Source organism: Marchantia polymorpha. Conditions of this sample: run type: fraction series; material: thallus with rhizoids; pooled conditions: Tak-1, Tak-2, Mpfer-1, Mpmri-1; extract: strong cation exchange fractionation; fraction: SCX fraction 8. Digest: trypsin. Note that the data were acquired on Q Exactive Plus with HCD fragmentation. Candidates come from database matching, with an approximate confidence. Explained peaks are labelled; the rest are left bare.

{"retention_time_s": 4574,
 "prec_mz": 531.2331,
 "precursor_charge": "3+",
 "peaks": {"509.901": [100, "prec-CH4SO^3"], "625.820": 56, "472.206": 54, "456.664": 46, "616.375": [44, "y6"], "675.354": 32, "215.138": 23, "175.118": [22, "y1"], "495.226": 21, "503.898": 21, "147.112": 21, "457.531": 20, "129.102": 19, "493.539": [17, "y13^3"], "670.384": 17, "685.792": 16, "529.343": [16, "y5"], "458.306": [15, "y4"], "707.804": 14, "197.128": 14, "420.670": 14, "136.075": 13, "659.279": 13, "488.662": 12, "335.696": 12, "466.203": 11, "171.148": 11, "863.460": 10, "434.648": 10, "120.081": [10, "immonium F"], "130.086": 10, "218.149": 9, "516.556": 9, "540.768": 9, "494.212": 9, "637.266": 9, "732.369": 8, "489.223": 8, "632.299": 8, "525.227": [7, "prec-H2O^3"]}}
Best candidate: LPM(ox)FGC(cam)TDSAAVLR and a calcium ion in place of two protons (+37.947 Da), position not fixed by the fragments
Certainty: low, 40%
Runners-up: nothing close
Measured neutral mass: 1590.677 Da